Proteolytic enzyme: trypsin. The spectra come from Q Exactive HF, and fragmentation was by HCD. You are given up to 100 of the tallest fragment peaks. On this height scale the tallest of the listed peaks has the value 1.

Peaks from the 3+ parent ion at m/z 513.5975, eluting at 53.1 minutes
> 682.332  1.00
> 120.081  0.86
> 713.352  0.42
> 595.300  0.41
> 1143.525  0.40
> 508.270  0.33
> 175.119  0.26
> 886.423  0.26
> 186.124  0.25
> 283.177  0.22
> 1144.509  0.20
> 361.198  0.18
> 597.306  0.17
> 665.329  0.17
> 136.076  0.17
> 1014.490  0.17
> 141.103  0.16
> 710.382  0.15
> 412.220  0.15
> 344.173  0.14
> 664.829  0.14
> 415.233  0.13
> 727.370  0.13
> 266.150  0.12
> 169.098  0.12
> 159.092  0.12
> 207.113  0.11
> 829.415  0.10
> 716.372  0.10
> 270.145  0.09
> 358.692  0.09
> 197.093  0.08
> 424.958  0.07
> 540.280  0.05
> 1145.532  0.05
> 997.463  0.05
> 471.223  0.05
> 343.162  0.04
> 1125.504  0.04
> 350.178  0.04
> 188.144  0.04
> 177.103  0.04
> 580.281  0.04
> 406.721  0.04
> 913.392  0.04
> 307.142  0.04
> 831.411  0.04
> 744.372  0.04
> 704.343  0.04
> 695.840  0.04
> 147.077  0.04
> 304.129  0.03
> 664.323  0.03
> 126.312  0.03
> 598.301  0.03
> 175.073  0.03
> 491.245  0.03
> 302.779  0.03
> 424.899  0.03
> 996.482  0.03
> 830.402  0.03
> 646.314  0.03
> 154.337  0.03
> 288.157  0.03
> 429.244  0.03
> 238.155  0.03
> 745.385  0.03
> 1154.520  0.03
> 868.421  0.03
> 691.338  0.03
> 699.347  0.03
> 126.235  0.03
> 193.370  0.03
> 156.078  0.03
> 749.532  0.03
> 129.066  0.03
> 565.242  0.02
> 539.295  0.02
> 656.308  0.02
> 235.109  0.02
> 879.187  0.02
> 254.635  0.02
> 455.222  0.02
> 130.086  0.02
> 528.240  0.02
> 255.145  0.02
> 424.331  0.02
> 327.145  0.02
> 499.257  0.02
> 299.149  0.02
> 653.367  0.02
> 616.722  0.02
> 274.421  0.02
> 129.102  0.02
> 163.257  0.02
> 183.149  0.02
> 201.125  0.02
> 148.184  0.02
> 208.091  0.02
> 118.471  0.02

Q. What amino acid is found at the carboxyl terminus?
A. Residue: arginine (R).

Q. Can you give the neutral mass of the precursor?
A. The m/z less the proton mass (1.00728), all multiplied by 3, is 1537.771 Da.

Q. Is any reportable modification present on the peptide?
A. Yes. Reportable: carbamidomethylation on K3.

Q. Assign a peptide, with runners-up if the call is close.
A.
#1 IPK(+57.02)EQGFSSFWR (90%)

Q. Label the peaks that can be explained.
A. y1 +R (175.12) | y2 +W (361.20) | y3 +F (508.27) | y3++ (254.64) | y4 +S (595.30) | y5 +S (682.33) | y6 +F (829.42) | y7 +G (886.42) | y8 +Q (1014.49) | y9 +E (1143.53) | y10++ +K(+57.02) (664.83) | y11++ +P (713.35) | b5 (653.37) | b6 +G (710.38) | y2-NH3 (344.17) | y3-NH3 (491.25) | y5-H2O (664.32) | y7-H2O (868.42) | y8-H2O (996.48) | y8-NH3 (997.46) | y9-H2O (1125.50) | y10-NH3++ (656.31) | y11-H2O++ (704.34) | a2 (183.15) | int. SS-CO (147.08) | int. SS (175.07) | int. FS-CO (207.11) | int. FS (235.11) | int. PK(+57.02) (283.18) | int. PK(+57.02)E (412.22) | int. PK(+57.02)EQ (540.28) | int. PK(+57.02)EQGF (744.37) | imm F (120.08) | imm W (159.09) | y10++ isotope (665.33)

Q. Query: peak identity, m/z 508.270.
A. For m/z 508.270, the assignment is y3: the last 3 residues (FWR), charge 1+.